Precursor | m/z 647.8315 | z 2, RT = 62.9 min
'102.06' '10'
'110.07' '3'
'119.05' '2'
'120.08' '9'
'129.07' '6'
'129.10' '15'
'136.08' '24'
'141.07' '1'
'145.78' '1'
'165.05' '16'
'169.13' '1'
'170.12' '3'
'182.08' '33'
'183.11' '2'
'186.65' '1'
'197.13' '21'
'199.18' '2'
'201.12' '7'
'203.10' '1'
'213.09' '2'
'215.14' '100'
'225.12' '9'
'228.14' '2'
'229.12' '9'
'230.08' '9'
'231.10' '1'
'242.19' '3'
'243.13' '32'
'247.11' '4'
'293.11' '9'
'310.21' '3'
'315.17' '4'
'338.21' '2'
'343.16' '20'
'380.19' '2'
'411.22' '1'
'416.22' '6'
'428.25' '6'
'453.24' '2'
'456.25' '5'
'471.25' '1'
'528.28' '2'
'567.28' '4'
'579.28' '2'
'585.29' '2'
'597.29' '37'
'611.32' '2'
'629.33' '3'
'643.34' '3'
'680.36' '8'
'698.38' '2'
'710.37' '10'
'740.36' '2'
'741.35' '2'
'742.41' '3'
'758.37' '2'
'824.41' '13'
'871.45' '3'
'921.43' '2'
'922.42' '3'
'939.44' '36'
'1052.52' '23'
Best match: EIIDNIKGTEY
Probability: 99%
Formula: C57H91N13O21
Theoretical neutral mass: 1293.6452 Da
Intensity explained: 78%
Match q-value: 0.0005
Species: Homo sapiens
Neutral mass: 1293.648 Da
Assigned peaks:
- y1, 182.08
- y5, 597.29
- y6, 710.37
- y7, 824.41
- y8, 939.44
- y9, 1052.52
- b2, 243.13
- b4, 471.25
- b5, 585.29
- b6, 698.38
- y2-H2O, 293.11
- y5-H2O, 579.28
- y8-H2O, 921.43
- y8-NH3, 922.42
- b2-H2O, 225.12
- b3-H2O, 338.21
- b4-H2O, 453.24
- b5-H2O, 567.28
- b6-H2O, 680.36
- a1, 102.06
- a2, 215.14
- int(ID-CO), 201.12
- int(TE-CO), 203.10
- int(TE-H2O), 213.09
- int(NI), 228.14
- int(ID), 229.12
- int(DN), 230.08
- int(TE), 231.10
- int(IK), 242.19
- int(IDN), 343.16
- int(KGTE), 416.22
- int(IIDN), 456.25
- imm. Y, 136.08

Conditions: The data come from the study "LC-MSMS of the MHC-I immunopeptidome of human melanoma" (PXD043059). The sample material stems from Homo sapiens. Experimental condition: extract: MHC class I immunoprecipitated peptides. Prep note: protease digestion skipped. These spectra were measured on orbitrap.